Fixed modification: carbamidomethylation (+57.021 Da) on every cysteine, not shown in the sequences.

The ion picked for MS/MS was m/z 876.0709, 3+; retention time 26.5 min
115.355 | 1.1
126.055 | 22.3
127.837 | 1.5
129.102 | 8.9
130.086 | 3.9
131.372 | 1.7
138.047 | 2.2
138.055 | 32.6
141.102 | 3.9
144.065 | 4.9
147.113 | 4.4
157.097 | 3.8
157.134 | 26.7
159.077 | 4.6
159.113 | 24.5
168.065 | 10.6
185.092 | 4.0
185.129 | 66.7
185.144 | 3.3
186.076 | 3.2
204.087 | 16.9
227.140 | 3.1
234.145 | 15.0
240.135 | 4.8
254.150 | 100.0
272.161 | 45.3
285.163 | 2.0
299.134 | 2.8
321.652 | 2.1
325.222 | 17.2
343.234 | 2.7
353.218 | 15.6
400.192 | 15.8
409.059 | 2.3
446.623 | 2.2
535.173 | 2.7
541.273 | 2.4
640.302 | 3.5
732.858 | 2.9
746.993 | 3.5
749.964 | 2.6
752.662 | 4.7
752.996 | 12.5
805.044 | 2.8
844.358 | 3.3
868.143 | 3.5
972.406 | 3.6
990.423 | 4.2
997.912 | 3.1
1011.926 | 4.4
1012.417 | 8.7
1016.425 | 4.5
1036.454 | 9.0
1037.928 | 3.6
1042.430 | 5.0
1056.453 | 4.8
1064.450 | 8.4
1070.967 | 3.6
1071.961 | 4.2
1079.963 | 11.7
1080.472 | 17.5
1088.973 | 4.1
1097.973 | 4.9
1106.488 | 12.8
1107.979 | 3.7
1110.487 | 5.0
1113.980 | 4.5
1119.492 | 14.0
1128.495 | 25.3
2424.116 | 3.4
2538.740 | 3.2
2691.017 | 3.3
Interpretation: LASVPSGGGGGVAVASATSGGGGGGGASAAESK with a calcium ion in place of two protons (+37.947 Da); the site is not settled - 0.40 / none of these - 0.60
Ion assignments:
  129.102 y1-H2O
  130.086 y1-NH3
  147.113 y1
  157.097 int GV
  157.134 a2
  159.077 int AS
  185.092 int PS
  185.129 b2
  234.145 y2
  254.150 b3-H2O
  272.161 b3
  299.134 int PSGG
  353.218 b4-H2O
  844.358 y21^2
  1036.454 y27^2
  1070.967 y28-H2O^2
  1079.963 y28^2
  1080.472 y28^2 iso1
  1119.492 y29-H2O^2
  1128.495 y29^2

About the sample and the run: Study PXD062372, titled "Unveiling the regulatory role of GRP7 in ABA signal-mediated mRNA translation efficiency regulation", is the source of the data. Biological source: Arabidopsis thaliana. Sample conditions: material: seedlings, 3 days old; strain: Col-0; genotype: pACTIN2::FLAG-eL18y transgenic; extract: anti-FLAG immunoprecipitate; method: in-gel digest, nanoLC-MS/MS Q Exactive. The digest was prepared with trypsin. The fragments were produced by HCD.